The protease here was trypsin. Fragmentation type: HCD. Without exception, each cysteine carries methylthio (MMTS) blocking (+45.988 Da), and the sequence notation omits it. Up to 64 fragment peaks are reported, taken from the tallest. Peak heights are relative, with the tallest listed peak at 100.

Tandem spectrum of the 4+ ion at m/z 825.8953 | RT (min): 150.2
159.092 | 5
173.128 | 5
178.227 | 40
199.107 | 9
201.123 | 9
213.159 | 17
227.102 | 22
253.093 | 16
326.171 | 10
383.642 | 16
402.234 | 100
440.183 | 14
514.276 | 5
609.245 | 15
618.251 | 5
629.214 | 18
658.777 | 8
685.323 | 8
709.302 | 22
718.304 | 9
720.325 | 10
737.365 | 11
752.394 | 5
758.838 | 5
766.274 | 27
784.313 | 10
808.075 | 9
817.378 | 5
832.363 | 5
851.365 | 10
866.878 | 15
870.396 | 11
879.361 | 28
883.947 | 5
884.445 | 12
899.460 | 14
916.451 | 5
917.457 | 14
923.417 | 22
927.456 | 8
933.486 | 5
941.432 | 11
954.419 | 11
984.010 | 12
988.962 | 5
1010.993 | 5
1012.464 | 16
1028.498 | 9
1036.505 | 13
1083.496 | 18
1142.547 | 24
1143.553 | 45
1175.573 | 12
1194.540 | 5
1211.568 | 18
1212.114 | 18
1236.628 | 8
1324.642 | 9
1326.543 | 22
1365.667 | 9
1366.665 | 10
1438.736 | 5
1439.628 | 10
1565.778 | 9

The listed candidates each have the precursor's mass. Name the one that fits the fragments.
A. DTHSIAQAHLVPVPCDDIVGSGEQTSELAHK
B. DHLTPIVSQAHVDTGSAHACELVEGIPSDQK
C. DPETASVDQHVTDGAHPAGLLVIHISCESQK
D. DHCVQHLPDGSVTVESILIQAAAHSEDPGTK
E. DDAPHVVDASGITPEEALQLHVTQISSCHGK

Answer: D

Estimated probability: 99%
Peak assignments: 402.23 -> y4 | 879.36 -> b7 | 766.27 -> b6 | 923.42 -> y9-H2O | 709.30 -> b13-H2O 2+ | 629.21 -> b5 | 1211.57 -> y12 | 1083.50 -> y11 | 1012.46 -> y10 | 383.64 -> b6 2+ | 253.09 -> b2 | 609.25 -> b11-H2O 2+ | 866.88 -> b16-H2O 2+ | 440.18 -> b7 2+ | 1036.51 -> b19-H2O 2+ | 984.01 -> y19 2+ | 870.40 -> y8 | 941.43 -> y9 | 851.37 -> a7 | 326.17 -> internal LPD | 808.08 -> y24 3+ | 201.12 -> internal VT | 718.30 -> b13 2+ | 1324.64 -> y13 | 658.78 -> b12-H2O 2+ | 832.36 -> b15 2+ | 618.25 -> b11 2+ | 933.49 -> y18 2+ | 883.95 -> y17 2+ | 173.13 -> internal VT-CO | 1194.54 -> y12-NH3 | 988.96 -> b18 2+ | 758.84 -> b14-H2O 2+